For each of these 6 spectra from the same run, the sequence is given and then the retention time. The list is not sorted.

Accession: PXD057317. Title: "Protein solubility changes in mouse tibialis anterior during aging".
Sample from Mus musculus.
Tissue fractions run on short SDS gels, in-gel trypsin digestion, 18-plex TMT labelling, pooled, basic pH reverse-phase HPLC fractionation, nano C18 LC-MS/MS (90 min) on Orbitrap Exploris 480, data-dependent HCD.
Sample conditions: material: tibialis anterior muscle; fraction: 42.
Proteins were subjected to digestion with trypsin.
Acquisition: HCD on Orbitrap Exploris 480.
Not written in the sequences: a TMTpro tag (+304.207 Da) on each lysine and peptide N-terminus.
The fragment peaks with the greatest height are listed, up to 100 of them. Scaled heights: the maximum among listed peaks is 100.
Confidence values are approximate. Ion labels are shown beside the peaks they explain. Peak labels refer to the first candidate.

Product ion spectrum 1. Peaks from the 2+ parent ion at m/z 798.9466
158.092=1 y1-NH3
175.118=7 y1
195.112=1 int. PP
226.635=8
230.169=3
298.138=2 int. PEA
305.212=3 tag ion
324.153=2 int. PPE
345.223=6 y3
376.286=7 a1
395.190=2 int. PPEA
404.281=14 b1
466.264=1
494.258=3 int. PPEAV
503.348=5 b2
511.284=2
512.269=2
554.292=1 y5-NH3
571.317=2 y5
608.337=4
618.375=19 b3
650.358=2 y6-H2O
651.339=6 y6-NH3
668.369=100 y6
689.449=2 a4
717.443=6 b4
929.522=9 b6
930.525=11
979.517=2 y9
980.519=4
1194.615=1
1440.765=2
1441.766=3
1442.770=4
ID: VVDVPDPPEAVR, probability 99%
Retention time: 85.6 min

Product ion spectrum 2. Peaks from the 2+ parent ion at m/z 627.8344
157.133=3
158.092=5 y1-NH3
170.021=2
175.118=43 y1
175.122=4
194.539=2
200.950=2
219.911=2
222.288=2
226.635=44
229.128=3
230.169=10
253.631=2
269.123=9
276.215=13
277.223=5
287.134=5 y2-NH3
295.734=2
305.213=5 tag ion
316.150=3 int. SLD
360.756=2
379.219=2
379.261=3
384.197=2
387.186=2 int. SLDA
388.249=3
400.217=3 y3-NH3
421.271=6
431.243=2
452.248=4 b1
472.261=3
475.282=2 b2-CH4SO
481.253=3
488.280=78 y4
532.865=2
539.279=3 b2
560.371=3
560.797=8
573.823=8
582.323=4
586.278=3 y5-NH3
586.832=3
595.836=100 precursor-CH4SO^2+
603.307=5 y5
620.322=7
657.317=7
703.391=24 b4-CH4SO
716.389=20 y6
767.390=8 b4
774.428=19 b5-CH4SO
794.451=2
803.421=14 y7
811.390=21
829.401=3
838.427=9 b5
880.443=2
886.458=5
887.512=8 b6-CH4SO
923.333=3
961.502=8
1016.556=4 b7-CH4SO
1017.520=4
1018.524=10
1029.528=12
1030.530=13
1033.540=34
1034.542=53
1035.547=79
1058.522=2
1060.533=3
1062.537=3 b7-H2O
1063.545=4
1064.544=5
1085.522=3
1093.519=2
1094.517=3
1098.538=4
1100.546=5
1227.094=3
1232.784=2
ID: M(ox)SLDAIER, probability 99%
Retention time: 48.7 min

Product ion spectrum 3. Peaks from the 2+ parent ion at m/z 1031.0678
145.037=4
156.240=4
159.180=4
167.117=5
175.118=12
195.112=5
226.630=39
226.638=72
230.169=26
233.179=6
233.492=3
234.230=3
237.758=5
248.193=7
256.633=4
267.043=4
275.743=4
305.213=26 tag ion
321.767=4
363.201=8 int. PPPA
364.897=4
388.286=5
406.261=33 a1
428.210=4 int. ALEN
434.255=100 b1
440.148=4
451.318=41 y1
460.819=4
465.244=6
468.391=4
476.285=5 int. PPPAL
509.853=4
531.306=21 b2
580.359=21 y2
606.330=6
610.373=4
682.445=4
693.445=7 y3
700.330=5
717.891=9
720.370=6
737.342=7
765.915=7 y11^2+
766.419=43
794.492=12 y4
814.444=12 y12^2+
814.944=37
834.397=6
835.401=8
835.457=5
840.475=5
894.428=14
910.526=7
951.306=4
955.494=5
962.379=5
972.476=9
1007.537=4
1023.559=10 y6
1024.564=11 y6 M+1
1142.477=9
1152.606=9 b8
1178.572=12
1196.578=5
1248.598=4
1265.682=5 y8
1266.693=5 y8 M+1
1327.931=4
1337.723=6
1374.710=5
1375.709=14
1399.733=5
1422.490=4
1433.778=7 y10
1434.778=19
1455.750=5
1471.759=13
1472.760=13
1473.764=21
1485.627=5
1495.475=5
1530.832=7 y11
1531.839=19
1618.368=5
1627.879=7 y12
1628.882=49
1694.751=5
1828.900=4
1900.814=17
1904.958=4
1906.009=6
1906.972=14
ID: EPPPALENDTLEK, probability 99%
Retention time: 87.1 min

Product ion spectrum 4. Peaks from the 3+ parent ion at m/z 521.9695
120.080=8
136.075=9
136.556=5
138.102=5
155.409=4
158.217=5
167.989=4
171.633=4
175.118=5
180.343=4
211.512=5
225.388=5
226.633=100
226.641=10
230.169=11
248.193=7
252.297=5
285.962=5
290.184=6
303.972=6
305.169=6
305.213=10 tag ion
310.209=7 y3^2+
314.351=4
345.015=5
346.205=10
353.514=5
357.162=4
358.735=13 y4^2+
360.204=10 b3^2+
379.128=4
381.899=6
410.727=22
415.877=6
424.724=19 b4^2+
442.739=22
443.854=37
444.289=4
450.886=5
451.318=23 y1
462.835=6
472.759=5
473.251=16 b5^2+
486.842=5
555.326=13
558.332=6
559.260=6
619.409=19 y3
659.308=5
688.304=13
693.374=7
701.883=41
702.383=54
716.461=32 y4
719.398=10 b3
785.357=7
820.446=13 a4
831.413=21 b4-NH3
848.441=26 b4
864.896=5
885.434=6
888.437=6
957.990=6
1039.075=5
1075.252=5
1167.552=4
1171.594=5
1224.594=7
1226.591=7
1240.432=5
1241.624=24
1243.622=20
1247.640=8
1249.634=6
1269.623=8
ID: REEEPPAK, probability 98%
Retention time: 19.4 min

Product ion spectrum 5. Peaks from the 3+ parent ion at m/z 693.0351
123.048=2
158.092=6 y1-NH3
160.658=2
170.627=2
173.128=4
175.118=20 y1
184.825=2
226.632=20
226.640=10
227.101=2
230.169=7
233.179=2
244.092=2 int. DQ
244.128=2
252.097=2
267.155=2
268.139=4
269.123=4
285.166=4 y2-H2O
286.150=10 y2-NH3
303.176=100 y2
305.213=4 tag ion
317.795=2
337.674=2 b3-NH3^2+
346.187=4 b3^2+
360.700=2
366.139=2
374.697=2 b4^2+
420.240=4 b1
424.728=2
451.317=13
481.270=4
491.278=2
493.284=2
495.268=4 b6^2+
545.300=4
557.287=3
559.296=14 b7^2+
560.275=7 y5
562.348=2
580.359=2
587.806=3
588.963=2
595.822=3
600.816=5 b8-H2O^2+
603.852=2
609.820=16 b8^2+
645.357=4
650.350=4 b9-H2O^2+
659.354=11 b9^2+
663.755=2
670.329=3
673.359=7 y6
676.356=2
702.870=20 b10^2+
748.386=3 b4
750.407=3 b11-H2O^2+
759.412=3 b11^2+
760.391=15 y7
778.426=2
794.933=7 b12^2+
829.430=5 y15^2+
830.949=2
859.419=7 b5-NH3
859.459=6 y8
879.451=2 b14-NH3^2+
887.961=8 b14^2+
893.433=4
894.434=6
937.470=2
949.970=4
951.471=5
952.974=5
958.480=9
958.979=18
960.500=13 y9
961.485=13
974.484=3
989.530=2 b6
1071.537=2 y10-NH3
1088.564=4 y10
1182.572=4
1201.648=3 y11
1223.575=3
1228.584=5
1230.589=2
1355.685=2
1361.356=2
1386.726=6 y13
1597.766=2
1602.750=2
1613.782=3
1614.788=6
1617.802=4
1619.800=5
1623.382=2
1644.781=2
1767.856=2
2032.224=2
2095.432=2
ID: DRDGQLQTVSLAADQR, probability 99%
Retention time: 52.7 min

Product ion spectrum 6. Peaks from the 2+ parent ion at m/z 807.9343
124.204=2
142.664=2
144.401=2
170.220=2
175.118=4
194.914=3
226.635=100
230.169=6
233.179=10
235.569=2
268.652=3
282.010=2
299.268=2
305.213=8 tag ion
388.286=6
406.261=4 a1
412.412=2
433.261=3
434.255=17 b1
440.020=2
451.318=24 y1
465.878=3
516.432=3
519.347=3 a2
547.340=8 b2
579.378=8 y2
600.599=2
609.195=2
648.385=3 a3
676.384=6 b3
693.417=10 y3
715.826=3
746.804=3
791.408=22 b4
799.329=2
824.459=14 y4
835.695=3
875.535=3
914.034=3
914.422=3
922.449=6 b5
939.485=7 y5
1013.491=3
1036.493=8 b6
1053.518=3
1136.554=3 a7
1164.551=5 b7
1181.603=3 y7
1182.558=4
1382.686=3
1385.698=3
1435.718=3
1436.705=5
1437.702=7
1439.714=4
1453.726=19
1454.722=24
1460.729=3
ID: ELEDMNQK, probability 99%
Retention time: 63.1 min